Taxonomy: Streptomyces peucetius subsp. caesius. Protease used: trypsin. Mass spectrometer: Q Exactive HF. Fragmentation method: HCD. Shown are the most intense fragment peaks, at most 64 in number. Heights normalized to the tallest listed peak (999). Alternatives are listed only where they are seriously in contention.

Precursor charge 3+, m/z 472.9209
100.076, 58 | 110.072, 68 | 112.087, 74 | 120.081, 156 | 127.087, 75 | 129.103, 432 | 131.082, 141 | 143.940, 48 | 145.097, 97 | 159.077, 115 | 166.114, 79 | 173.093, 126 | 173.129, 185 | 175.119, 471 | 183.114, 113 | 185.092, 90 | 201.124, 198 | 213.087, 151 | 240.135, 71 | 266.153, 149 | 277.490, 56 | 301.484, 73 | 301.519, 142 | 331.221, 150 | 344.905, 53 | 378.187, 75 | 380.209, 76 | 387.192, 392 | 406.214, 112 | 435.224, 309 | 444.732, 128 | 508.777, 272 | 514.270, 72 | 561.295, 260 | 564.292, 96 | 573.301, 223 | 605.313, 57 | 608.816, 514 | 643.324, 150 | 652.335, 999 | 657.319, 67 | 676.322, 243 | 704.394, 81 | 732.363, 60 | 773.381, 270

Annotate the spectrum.
652.335  y11++
608.816  y10++
175.119  y1
435.224  y11+++
508.777  y8++
573.301  y9++
201.124  b2
173.129  a2
643.324  y5-NH3
331.221  y2
266.153  y4++
131.082  internal SA-CO
444.732  y7++
159.077  internal SA
183.114  b2-H2O
406.214  y10+++
564.292  y9-H2O++
166.114  y2++
380.209  y6++
112.087  Imm-R-NH3
514.270  y4-NH3

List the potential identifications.
ISAEKEVEAERR
Match probability: 99%